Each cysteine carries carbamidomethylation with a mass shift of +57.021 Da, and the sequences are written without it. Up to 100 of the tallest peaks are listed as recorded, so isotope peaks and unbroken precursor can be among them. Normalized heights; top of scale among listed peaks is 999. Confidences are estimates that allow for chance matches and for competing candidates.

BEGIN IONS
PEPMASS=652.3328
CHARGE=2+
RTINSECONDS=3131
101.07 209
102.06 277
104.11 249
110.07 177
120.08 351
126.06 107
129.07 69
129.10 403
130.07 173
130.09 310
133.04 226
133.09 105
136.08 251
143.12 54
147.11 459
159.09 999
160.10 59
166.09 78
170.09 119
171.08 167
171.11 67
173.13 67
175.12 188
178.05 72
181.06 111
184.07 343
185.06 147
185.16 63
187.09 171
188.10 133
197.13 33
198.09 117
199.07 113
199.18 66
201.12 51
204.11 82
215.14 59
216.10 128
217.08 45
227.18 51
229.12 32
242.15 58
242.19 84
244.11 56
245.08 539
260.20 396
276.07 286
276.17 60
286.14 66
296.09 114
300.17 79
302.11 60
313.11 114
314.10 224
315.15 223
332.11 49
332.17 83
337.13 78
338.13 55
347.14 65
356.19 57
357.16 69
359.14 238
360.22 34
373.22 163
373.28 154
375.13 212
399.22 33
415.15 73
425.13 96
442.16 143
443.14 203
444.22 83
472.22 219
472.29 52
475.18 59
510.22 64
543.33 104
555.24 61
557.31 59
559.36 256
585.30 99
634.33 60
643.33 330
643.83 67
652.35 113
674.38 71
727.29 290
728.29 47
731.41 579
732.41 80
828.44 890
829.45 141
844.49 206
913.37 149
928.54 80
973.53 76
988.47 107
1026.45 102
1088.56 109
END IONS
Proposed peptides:
1. QSDELGDWLLK - almost certain, 99%
Modified residues: none
Precursor error: +4.2 ppm
Peak annotations:
101.07 a1
102.06 imm. E
129.10 y1-H2O
130.09 y1-NH3
147.11 y1
159.09 imm. W
160.10 imm. W isotope
188.10 a2
198.09 b2-H2O
199.07 b2-NH3
216.10 b2
242.19 y2-H2O
260.20 y2
286.14 int LGD
313.11 b3-H2O
314.10 b3-NH3
332.11 int SDE
359.14 int GDW
373.28 y3
442.16 b4-H2O
443.14 b4-NH3
472.22 int LGDW
555.24 b5-H2O
559.36 y4
643.33 p-H2O++
643.83 p-H2O++ isotope
674.38 y5
727.29 b7-H2O
728.29 b7-H2O isotope
731.41 y6
732.41 y6 isotope
844.49 y7
913.37 b8-H2O
973.53 y8
1026.45 b9-H2O
1088.56 y9

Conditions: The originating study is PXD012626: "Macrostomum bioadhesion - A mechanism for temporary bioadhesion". The sample was taken from Macrostomum lignano. The sample: strain: DV1; material: tail tissue; extract: deglycosylated. Proteins were cut into peptides with trypsin. Peptides were fragmented with HCD and the spectra were recorded on Q Exactive.